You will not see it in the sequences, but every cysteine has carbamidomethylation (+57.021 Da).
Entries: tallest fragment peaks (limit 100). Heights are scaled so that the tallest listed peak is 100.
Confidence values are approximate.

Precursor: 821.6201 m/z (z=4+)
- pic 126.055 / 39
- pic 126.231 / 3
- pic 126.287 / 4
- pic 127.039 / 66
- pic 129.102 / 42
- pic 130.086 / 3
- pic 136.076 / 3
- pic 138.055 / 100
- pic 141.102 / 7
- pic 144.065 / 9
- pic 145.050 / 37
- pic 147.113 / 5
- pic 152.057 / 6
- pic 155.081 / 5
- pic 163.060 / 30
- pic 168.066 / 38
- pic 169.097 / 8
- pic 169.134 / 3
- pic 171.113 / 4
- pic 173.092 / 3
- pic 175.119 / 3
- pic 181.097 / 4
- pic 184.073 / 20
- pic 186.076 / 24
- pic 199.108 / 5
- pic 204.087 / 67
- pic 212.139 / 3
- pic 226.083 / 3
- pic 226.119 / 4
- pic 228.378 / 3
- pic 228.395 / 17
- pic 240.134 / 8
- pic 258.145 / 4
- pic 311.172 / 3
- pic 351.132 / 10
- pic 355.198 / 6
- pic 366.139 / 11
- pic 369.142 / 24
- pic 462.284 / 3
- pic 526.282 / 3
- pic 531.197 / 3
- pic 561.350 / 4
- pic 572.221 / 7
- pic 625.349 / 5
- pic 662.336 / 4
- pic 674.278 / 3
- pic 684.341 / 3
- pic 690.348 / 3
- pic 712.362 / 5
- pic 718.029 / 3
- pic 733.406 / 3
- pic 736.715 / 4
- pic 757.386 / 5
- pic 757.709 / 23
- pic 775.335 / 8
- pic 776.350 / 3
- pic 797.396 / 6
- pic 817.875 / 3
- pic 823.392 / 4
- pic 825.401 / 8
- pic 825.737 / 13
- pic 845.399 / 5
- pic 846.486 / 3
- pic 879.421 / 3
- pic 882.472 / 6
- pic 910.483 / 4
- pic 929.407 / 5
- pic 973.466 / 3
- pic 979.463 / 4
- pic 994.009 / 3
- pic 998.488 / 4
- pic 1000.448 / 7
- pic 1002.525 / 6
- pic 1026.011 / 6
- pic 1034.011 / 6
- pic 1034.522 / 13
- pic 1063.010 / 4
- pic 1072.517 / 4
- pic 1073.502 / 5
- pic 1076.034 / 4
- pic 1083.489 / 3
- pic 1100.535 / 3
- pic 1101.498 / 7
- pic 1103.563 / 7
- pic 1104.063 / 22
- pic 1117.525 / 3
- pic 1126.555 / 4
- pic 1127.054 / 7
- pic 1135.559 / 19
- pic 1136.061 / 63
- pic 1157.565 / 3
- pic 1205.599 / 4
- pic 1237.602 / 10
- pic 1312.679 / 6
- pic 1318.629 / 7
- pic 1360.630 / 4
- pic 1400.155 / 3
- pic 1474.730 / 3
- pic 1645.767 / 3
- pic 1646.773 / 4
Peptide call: KM(ox)IHVGDLPFHN(HexNAc2Hex5)GTEVEK, 0.90
Modified residues: oxidation on M2 and an N-glycan of composition HexNAc2Hex5 on N12
Calculated mass: 3282.4484 Da
Backbone bonds with an ion: 6 of 17
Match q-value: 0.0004
Neutral mass: 3282.451 Da
Residues whose order the peaks leave open: K1-H4, G6-D7, P9-N12, G13-E17
Assignments:
129.102: y1-H2O
130.086: y1-NH3
138.055: HexNAc fragment oxonium
144.065: HexNAc fragment oxonium
147.113: y1
168.066: HexNAc-2H2O oxonium
186.076: HexNAc-H2O oxonium
204.087: HexNAc oxonium
212.139: b2-CH4SO
258.145: y2-H2O
366.139: HexHexNAc oxonium
462.284: b4-CH4SO
526.282: b4
561.350: b5-CH4SO
625.349: b5
662.336: y6
797.396: b7
846.486: b8-CH4SO
910.483: b8
1034.011: Y0++
1034.522: Y0++ 13C
1135.559: Y1++
1157.565: y10

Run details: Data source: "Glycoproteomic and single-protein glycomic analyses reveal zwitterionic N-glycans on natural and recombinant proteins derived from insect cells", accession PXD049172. The study covers Spodoptera frugiperda and Trichoplusia ni. Sample conditions: strain: Sf9; material: whole cell lysate; medium: IPL-41 medium without additives; time: 4 days; extract: tryptic glycopeptides, IP-HILIC enriched; fraction: IP-HILIC fraction 35. Digestion enzyme: trypsin. Mass spectrometer used: Orbitrap Exploris 480.